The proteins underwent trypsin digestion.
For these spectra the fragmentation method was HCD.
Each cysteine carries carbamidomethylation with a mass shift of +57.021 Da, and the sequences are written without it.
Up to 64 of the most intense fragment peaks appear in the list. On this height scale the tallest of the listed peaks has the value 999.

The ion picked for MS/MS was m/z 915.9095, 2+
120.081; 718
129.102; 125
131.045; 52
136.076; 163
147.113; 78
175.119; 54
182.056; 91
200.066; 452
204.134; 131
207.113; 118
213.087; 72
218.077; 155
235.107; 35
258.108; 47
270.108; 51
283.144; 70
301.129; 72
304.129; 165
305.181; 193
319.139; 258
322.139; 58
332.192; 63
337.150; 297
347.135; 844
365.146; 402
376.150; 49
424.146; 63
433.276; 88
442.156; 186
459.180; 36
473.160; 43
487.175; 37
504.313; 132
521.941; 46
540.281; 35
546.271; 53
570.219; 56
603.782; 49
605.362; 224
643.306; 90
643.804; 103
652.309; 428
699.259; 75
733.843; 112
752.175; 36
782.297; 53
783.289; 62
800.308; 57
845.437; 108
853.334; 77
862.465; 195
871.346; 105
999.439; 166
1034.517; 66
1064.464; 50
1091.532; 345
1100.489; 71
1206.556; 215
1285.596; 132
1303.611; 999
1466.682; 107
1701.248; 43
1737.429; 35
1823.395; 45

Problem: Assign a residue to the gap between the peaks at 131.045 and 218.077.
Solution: The gap comes to 87.032. The residue that fits is serine (S), residue mass 87.032.

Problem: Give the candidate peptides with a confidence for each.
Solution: [+43.0058]-SSFYPDGGDQETAKTGK
ID confidence: 0.99

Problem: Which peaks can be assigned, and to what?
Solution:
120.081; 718 [imm(F)]
129.102; 125 [y1-H2O]
131.045; 52 [b1]
136.076; 163 [imm(Y)]
147.113; 78 [y1]
175.119; 54 [unknown]
182.056; 91 [unknown]
200.066; 452 [b2-H2O]
204.134; 131 [y2]
207.113; 118 [int. SF-CO]
213.087; 72 [int. PD]
218.077; 155 [b2]
235.107; 35 [int. SF]
258.108; 47 [int. QE]
270.108; 51 [int. PDG]
283.144; 70 [unknown]
301.129; 72 [unknown]
304.129; 165 [unknown]
305.181; 193 [y3]
319.139; 258 [unknown]
322.139; 58 [unknown]
332.192; 63 [unknown]
337.150; 297 [a3]
347.135; 844 [b3-H2O]
365.146; 402 [b3]
376.150; 49 [int. YPD]
424.146; 63 [unknown]
433.276; 88 [y4]
442.156; 186 [int. PDGGD]
459.180; 36 [unknown]
473.160; 43 [unknown]
487.175; 37 [unknown]
504.313; 132 [y5]
521.941; 46 [unknown]
540.281; 35 [unknown]
546.271; 53 [y11++]
570.219; 56 [int. PDGGDQ]
603.782; 49 [y12++]
605.362; 224 [y6]
643.306; 90 [y13-H2O++]
643.804; 103 [y13-NH3++]
652.309; 428 [y13++]
699.259; 75 [unknown]
733.843; 112 [y14++]
752.175; 36 [unknown]
782.297; 53 [unknown]
783.289; 62 [unknown]
800.308; 57 [unknown]
845.437; 108 [y8-NH3]
853.334; 77 [unknown]
862.465; 195 [y8]
871.346; 105 [unknown]
999.439; 166 [unknown]
1034.517; 66 [y10]
1064.464; 50 [unknown]
1091.532; 345 [y11]
1100.489; 71 [unknown]
1206.556; 215 [y12]
1285.596; 132 [y13-H2O]
1303.611; 999 [y13]
1466.682; 107 [y14]
1701.248; 43 [unknown]
1737.429; 35 [unknown]
1823.395; 45 [unknown]

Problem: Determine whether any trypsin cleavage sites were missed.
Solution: 1 altogether: after K14.

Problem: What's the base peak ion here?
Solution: Peak at m/z 1303.611, assigned y13: the last 13 residues (PDGGDQETAKTGK), charge 1+.

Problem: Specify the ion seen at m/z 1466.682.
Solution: Ion y14 is the peak at m/z 1466.682: the last 14 residues (YPDGGDQETAKTGK), charge 1+.

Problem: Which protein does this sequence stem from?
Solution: Bcl-2-associated transcription factor 1 (BCLAF1, Q9NYF8), residues 319 to 335.